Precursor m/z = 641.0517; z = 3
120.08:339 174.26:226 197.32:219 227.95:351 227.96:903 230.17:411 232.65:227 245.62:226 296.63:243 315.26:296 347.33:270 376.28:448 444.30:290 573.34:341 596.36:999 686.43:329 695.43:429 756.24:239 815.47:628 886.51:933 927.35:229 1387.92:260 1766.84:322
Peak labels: y_1 376.28; y_3 596.36; y_4 695.43; b_3 573.34; b_4 686.43; b_5 815.47; b_6 886.51; cleaved tag 230.17
Putative peptide: (+229.16)-ETILEALNLVGYK(+229.16)
Match confidence: secure, 99%
Modified residues: a TMT 6/10/11-plex tag on the N-terminus and a TMT 6/10/11-plex tag on K13
Formula: C83[13C]8H151N17[15N]2O25
Matched intensity: 49%
Cleavages seen: 7 of 12
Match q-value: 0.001
Species: Drosophila melanogaster
Stretches of unproven order: E1-I3, L7-L9, G11-Y12

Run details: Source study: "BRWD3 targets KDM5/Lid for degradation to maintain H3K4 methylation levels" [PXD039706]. Sample: Drosophila melanogaster. Experimental condition: material: embryos; time: 18-24 h after egg laying; extract: anti-HA immunoprecipitation; mixed conditions: BRWD3-HA IP and Oregon-R control IP, 3 replicates each. Cleaved with trypsin. Mass spectrometer: Orbitrap Fusion. Fragmentation method: HCD.